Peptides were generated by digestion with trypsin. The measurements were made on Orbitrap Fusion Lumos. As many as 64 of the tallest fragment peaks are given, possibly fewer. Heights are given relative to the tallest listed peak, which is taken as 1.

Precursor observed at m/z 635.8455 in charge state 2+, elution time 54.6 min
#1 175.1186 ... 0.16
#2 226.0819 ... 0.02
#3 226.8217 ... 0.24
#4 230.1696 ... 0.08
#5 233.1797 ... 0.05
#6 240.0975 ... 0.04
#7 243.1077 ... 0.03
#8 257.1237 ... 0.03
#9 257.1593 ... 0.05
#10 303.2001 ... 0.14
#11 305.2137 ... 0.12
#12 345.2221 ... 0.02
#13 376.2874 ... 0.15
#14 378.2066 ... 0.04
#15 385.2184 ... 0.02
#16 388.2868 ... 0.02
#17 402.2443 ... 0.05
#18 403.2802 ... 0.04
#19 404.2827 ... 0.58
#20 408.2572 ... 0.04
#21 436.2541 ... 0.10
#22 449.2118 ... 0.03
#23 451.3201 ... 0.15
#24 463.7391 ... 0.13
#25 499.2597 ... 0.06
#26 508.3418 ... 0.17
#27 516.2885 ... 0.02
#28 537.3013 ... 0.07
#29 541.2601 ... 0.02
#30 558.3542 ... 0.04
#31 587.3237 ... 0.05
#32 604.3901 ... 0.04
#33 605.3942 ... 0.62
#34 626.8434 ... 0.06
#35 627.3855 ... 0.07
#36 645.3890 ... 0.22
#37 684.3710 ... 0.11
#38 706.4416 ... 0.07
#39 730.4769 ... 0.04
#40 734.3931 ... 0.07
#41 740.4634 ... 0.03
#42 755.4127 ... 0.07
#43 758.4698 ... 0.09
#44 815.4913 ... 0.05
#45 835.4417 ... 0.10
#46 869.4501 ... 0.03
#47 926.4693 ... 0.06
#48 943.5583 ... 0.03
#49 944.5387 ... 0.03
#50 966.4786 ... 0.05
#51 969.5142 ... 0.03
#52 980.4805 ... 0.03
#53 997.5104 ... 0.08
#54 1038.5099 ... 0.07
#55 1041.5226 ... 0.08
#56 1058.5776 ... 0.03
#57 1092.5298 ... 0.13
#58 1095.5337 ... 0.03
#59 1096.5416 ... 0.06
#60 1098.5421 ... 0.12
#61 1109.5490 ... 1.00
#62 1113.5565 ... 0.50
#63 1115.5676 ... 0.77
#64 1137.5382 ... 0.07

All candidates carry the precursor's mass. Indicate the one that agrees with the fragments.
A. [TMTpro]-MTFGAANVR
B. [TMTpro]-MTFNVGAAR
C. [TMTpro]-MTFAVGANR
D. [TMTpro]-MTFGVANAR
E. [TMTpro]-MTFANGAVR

E, which is [TMTpro]-MTFANGAVR. Matched b and y ions stand at 8 for A, 7 for B, 9 for C, 7 for D and 14 for E.

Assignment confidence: high
Peaks accounted for:
175.1186	y1
305.2137	intact tag
684.3710	b3
436.2541	b1
835.4417	y8
997.5104	b7
755.4127	b4
734.3931	y7
537.3013	b2
626.8434	prec-H2O 2+
499.2597	y5-NH3
926.4693	b6
402.2443	y4
257.1593	y2-NH3
587.3237	y6
408.2572	a1
869.4501	b5
980.4805	b7-NH3
969.5142	a7
516.2885	y5
385.2184	y4-NH3
345.2221	y3